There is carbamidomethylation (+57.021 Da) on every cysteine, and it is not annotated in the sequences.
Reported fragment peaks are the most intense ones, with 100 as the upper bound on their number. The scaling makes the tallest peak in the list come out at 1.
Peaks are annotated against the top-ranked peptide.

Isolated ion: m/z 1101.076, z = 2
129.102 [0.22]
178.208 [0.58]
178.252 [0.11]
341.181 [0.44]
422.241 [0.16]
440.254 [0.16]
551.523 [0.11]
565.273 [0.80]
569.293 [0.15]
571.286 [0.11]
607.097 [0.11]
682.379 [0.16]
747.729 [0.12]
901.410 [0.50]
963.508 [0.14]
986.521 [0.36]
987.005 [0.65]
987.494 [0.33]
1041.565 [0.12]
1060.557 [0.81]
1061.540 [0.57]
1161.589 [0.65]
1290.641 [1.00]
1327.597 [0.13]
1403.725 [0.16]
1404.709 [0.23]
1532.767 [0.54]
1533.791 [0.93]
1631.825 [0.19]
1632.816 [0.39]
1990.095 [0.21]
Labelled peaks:
565.27 y_5
963.51 y_9
1060.56 y_10 +P
1161.59 y_11 +T
1290.64 y_12 +E
1403.73 y_13 +I
1532.77 y_14 +E
1631.83 y_15 +V
986.52 y_18 2+ +PDK
1041.57 y_19-H2O 2+
341.18 int(KPD)
440.25 int(PDKV)
569.29 int(PDKVE)
682.38 int(PDKVEI)
Possible identities:
#1 TKPDKVEIETPGILN(deam)GGEFR (85%)
PTMs: deamidation on N15; Calculated monoisotopic mass: 2200.1376 Da; Explained intensity: 51%; Backbone bonds with an ion: 9 of 19; Protein match: Uncharacterized protein LOC113496986 isoform X1 (LOC113496986, A0A7E5VV43); Position in protein: 69-88; Protein's organism: Trichoplusia ni; Stretches of unproven order: T1-K2, P3-K5, G12-N15, G16-R20

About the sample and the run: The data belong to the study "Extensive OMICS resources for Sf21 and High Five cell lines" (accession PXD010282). Species in the dataset: Spodoptera frugiperda and Trichoplusia ni. Peptides were produced with trypsin as the protease. Fragment peaks have been charge-reduced to 1+ wherever their charge could be determined.